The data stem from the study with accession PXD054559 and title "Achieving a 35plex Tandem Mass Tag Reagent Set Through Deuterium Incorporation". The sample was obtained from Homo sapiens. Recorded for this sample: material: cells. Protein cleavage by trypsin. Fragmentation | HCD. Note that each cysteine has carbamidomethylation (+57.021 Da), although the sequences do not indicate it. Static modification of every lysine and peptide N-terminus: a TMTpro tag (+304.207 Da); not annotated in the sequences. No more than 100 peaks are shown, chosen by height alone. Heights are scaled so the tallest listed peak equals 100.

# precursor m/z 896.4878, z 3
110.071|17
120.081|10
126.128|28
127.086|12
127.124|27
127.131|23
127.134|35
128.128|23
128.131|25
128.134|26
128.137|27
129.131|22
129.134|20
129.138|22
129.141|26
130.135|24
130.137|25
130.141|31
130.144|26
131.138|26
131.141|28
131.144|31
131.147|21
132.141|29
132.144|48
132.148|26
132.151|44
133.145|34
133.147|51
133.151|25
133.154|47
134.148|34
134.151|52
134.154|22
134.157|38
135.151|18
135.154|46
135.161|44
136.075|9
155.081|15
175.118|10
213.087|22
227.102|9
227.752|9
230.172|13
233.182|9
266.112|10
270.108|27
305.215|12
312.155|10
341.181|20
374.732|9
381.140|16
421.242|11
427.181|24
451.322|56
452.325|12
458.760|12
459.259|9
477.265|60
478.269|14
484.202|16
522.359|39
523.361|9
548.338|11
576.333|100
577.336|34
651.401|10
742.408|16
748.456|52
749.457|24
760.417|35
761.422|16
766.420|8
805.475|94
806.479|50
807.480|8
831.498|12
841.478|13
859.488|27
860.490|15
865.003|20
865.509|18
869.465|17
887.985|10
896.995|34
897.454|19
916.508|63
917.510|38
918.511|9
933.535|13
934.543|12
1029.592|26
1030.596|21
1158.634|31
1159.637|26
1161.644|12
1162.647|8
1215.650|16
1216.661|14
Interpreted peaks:
ion	m/z
tag reporter	126.128
int(GP-CO)	127.086
tag reporter	127.124
tag reporter	127.131
tag reporter	127.134
tag reporter	128.128
tag reporter	128.131
tag reporter	128.134
tag reporter	128.137
tag reporter	129.131
tag reporter	129.134
tag reporter	129.138
tag reporter	129.141
tag reporter	130.135
tag reporter	130.137
tag reporter	130.141
tag reporter	130.144
tag reporter	131.138
tag reporter	131.141
tag reporter	131.144
tag reporter	131.147
tag reporter	132.141
tag reporter	132.144
tag reporter	132.148
tag reporter	132.151
tag reporter	133.145
tag reporter	133.147
tag reporter	133.151
tag reporter	133.154
tag reporter	134.148
tag reporter	134.151
tag reporter	134.154
tag reporter	134.157
tag reporter	135.151
tag reporter	135.154
tag reporter	135.161
int(GP)	155.081
int(PD)	213.087
int(PE)	227.102
int(GPD)	270.108
cleaved tag	305.215
int(DVP)	312.155
int(PSVG)	341.181
y4++	374.732
int(PDVD)	427.181
y1	451.322
y1 isotope	452.325
y6-NH3++	458.760
y6-NH3++ isotope	459.259
b2	477.265
b2 isotope	478.269
y2	522.359
y2 isotope	523.361
a3	548.338
b3	576.333
b3 isotope	577.336
y3	651.401
b5-H2O	742.408
y4	748.456
y4 isotope	749.457
b5	760.417
b5 isotope	761.422
y5	805.475
y5 isotope	806.479
y5 2nd isotope	807.480
b6-H2O	841.478
b6	859.488
b6 isotope	860.490
b7	916.508
b7 isotope	917.510
b7 2nd isotope	918.511
y6	933.535
y6 isotope	934.543
b8	1029.592
b8 isotope	1030.596
b9	1158.634
b9 isotope	1159.637
y8	1161.644
y8 isotope	1162.647
b10	1215.650
b10 isotope	1216.661
Call: GDVPSVGLEGPDVDLQGPEAK [99%]
PTMs: only the fixed ones
Chemical formula: C105[13C]14H193N25[15N]4O40
Theoretical neutral mass: 2686.4311 Da
Error: +3.9 ppm
From protein: Neuroblast differentiation-associated protein AHNAK (AHNAK, Q09666)
Position in protein: 5210-5230